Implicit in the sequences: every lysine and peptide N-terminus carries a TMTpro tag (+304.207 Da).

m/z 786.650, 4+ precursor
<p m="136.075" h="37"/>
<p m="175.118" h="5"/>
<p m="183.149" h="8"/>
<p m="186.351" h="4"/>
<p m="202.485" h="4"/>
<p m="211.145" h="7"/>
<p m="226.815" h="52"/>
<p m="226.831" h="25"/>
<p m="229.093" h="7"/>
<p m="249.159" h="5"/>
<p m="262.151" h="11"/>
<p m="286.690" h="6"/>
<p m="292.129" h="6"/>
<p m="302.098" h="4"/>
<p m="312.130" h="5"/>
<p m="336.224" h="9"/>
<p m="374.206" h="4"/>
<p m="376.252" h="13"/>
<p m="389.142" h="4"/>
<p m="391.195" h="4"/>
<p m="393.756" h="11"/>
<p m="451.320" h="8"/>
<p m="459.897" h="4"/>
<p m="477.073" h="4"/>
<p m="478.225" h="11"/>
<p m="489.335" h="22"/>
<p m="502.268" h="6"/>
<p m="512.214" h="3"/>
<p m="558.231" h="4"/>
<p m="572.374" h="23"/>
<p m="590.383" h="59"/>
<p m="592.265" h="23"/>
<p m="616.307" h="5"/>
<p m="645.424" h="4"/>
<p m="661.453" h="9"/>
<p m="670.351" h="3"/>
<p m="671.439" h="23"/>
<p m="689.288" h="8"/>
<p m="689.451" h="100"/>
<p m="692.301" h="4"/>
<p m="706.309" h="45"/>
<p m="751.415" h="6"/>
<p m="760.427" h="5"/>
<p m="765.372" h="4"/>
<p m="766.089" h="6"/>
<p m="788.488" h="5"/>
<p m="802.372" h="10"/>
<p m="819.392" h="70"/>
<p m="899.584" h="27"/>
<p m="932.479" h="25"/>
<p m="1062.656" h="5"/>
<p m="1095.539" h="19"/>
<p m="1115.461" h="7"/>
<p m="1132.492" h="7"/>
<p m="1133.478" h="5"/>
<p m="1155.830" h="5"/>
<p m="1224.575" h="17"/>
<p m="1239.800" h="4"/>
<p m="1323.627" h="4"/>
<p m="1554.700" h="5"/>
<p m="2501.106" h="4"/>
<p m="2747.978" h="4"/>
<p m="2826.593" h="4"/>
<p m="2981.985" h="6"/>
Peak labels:
175.118  y1
262.151  y2
391.195  y3
478.225  y4
592.265  y5
706.309  y6
819.392  y7
932.479  y8
1095.539  y9
1224.575  y10
376.252  b1
489.335  b2
590.383  b3
689.451  b4
899.584  b6
1062.656  b7
689.288  y6-NH3
802.372  y7-NH3
572.374  b3-H2O
671.439  b4-H2O
661.453  a4
183.149  internal PI-CO
211.145  internal PI
229.093  internal NN
292.129  internal YQ
302.098  internal ADD
374.206  internal PIY
502.268  internal PIYQ
616.307  internal PIYQN
136.075  Y immonium
Hits:
  AITVPIYQNNTADDVEYILNNSESR, 0.99
Theoretical neutral mass: 3142.5743 Da
Precursor neutral mass: 3142.571 Da
Order not fixed by the main ion series: P5-I6, Q8-V15

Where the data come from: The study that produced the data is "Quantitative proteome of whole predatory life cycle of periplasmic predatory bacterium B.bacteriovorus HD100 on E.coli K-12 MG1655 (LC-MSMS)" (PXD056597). Sampled organism(s): Bdellovibrio bacteriovorus HD100. Sample details: strain: HD100 and K-12 MG1655; material: cell pellet; genotype: wild type; medium: Ca/HEPES buffer. Proteins were proteolysed with trypsin. The mass spectrometer used for acquisition was Orbitrap Fusion Lumos.